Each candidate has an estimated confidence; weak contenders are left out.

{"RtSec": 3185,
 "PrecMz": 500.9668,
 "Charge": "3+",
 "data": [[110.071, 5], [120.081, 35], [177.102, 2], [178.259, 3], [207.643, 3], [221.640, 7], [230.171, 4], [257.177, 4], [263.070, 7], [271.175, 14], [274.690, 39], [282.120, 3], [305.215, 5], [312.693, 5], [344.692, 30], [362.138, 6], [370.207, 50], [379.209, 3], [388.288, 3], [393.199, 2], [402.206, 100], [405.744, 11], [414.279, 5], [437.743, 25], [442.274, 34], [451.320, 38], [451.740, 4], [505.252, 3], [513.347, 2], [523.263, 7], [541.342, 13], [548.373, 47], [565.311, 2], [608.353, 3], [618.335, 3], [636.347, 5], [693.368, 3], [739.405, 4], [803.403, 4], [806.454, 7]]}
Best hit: LQHGSILGFPK(+304.21)
Match confidence: 99%
Modified residues: a TMTpro tag on K11 | Formula: C64[13C]7H114N16[15N]2O17 | Monoisotopic mass: 1499.8785 Da | Share of listed intensity explained: 37% | Bonds covered: 6 of 10 | Species: Mus musculus
Assigned peaks:
- 451.320: y1+
- 548.373: y2+
- 274.690: y2++
- 379.209: b3+
- 523.263: b5+
- 636.347: b6+
- 806.454: b8+
- 505.252: b5-H2O+
- 618.335: b6-H2O+
- 608.353: a6+
- 282.120: int HGS
- 110.071: immonium H
- 120.081: immonium F
- 305.215: cleaved tag

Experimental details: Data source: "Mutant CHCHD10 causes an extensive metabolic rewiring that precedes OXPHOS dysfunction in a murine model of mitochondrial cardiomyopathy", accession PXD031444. Sample species: Mus musculus. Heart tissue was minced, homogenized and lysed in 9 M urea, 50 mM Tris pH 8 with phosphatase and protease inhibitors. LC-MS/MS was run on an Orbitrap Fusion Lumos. Sample conditions: material: heart. The proteins had been digested by trypsin. MS instrument: Orbitrap Fusion Lumos | fragmentation: HCD.